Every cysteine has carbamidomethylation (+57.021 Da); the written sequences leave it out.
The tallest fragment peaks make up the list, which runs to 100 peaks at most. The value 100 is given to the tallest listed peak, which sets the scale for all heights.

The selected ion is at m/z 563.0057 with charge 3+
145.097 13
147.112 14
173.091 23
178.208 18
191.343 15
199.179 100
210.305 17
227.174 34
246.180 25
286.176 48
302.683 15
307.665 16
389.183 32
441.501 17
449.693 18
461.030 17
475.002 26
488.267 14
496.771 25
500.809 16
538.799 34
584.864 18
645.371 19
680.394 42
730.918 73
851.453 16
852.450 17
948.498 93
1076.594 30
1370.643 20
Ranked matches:
1. LITAIVKPFTLEDVK, 0.99
Elemental formula: C80H135N17O22 | Share of listed intensity explained: 65% | Bond coverage: 7 of 14 | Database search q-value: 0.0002 | Protein's organism: Mycolicibacterium smegmatis | Measured neutral mass: 1685.995 Da | Order taken from the database: A4-V6, F9-D13
Labelled peaks:
145.10	int(TA-CO)
147.11	y1
173.09	int(TA)
199.18	a2
227.17	b2
246.18	y2
286.18	int(ITA)
538.80	y9 2+
680.39	y12 2+
730.92	y13 2+
851.45	y7
852.45	y7 M+1
948.50	y8
1076.59	y9

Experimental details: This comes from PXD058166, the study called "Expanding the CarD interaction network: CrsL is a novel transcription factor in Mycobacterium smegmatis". The sample was taken from Mycolicibacterium smegmatis. Conditions of this sample: material: cells; genotype: wild type (untagged); time: stationary phase (24 h); medium: Middlebrook 7H9 with 0.2% glycerol and 0.05% Tween 80; extract: anti-FLAG immunoprecipitation eluate. The protease here was trypsin. Which instrument and fragmentation? Orbitrap Fusion Lumos and HCD.